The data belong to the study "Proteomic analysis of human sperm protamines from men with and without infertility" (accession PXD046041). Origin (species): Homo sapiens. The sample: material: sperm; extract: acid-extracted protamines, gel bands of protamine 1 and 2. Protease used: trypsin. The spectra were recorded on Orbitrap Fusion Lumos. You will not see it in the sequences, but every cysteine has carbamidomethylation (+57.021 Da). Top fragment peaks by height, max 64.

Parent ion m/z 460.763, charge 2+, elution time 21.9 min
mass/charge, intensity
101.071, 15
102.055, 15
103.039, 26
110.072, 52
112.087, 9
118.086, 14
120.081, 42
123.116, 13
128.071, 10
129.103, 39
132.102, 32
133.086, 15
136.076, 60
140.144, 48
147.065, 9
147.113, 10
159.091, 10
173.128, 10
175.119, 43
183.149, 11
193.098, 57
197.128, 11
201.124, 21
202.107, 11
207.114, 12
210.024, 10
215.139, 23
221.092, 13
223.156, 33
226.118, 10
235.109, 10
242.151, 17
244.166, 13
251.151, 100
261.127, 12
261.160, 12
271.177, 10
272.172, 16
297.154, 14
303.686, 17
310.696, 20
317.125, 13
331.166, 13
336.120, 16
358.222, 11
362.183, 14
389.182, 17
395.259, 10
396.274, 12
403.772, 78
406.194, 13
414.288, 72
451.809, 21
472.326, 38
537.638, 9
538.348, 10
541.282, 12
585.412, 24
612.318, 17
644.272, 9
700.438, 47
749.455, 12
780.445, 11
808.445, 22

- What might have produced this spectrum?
  GYDIALLR
Probability correct: 0.95

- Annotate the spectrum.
  - 112.087: imm(R-17)
- 136.076: imm(Y)
- 175.119: y1
- 193.098: a2
- 221.092: b2
- 271.177: y2-17
- 336.120: b3
- 472.326: y4
- 585.412: y5
- 700.438: y6

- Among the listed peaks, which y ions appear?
  y1, y4, y5 and y6.

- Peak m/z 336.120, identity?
  The peak at m/z 336.120 belongs to b3, i.e. the first 3 residues (GYD), charge 1+.

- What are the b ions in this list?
  b2 and b3.

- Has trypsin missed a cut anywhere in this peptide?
  No.